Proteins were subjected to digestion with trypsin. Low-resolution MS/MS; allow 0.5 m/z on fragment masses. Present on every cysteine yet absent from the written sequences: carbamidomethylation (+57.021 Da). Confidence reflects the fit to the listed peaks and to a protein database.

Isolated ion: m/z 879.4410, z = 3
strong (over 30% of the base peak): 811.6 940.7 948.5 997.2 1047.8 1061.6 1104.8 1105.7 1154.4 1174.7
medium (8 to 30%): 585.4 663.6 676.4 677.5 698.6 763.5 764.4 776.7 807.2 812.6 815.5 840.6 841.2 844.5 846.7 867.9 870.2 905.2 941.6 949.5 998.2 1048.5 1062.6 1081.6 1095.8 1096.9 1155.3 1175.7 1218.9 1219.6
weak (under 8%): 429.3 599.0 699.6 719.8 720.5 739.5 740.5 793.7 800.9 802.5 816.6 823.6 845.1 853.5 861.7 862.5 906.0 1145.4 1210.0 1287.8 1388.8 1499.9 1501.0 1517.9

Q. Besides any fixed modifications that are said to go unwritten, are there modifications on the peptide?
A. No modification to report.

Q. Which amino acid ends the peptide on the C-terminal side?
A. Residue: arginine (R).

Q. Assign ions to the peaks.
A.
b4 429.3
y10++ 599.0
y11++ 663.6
y12++ 719.8
b7-H2O 739.5
b7-NH3 740.5
y13++ 776.7
y7 815.5
y7 isotope 816.6
y14++ 840.6
y22+++ 846.7
y15++ 905.2
y16++ 940.7
y17++ 997.2
y18++ 1047.8
y9 1081.6
y19++ 1104.8
y20++ 1154.4
b21++ 1174.7
y21++ 1218.9

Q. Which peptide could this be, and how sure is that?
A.
#1 VTEVNTLAEQLIEDEHPEEATIR - confident, 99%

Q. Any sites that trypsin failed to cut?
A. Missed sites: 0.

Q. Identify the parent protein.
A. Spectrin alpha chain (CGI_10025721, K1R401), residues 218 to 240.